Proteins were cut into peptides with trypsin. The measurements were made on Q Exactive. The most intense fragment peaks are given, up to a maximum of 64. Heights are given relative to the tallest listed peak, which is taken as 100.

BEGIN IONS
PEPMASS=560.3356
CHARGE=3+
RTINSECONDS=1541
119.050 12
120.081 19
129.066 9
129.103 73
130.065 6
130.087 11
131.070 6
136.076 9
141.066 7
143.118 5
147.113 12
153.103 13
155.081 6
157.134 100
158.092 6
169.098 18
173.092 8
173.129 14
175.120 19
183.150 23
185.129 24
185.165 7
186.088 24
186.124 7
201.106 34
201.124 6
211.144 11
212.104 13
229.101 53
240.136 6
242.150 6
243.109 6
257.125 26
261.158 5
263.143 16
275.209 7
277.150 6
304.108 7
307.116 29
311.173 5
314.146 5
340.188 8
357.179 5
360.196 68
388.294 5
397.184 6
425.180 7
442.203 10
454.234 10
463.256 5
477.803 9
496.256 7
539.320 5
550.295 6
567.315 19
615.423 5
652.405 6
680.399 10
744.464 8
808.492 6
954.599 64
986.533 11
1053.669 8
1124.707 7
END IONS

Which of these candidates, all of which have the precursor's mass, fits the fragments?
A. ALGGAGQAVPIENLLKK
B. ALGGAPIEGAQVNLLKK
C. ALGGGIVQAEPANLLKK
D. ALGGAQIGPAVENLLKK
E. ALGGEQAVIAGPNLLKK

ALGGAGQAVPIENLLKK, listed as A.

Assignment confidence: very strong
Annotation:
mz,ion
129.103,y1-18
130.087,y1-17
147.113,y1
157.134,a2
185.129,b2
186.088,internal-GGA
242.150,b3
243.109,internal-GGAG
257.125,internal-AGQ
275.209,y2
314.146,internal-GAGQ
340.188,internal-PIE
357.179,internal-IEN
388.294,y3
454.234,internal-PIEN
477.803,y8^2
567.315,internal-PIENL
615.423,y5
680.399,internal-PIENLL
744.464,y6
954.599,y8
1053.669,y9
1124.707,y10